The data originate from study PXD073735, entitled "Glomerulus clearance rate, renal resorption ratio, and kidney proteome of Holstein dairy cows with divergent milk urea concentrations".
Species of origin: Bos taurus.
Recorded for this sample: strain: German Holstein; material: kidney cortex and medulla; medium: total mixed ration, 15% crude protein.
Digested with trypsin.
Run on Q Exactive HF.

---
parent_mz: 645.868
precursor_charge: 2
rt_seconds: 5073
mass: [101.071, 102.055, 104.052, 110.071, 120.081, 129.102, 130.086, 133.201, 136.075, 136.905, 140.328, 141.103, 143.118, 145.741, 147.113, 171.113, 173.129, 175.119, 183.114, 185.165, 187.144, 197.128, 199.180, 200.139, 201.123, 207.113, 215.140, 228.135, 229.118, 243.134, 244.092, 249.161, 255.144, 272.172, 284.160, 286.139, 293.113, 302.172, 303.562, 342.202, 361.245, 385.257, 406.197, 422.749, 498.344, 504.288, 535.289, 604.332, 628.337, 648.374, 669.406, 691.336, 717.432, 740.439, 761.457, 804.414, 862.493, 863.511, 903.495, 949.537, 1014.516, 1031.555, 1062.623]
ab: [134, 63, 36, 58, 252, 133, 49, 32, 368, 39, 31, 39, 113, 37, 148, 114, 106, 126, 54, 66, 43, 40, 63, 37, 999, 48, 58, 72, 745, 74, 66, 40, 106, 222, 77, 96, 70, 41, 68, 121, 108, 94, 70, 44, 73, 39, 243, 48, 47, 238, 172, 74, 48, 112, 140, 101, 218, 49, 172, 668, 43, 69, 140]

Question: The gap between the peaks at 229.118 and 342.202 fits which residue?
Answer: The gap amounts to 113.084; the matching residue is leucine or isoleucine (L/I) at residue mass 113.084.

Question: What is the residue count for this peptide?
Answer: Residue count: 11.

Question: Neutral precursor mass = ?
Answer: First m/z − 1.00728, then × 2: 1289.721 Da.

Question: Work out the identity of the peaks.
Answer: 147.113 = y1+ | 361.245 = y3+ | 535.289 = y4+ | 648.374 = y5+ | 761.457 = y6+ | 949.537 = y8+ | 1062.623 = y9+ | 229.118 = b2+ | 342.202 = b3+ | 129.102 = y1-H2O+ | 130.086 = y1-NH3+ | 422.749 = y7-H2O++ | 201.123 = a2+ | 187.144 = int(TL-CO) | 197.128 = int(TL-H2O) | 215.140 = int(TL) | 284.160 = int(IST-H2O) | 302.172 = int(IST)

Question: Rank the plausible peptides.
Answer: DLISTLLC(+71.04)TIK (0.99)
Further peaks fit a co-eluting peptide: VADLYELVQYAGNIIPR/3 at m/z 645.35, with 171.113 = b2+ | 175.119 = y1+ | 272.172 = y2+ | 286.139 = b3+ | 385.257 = y3+ | 669.406 = y6+ | 740.439 = y7+ | 804.414 = b7+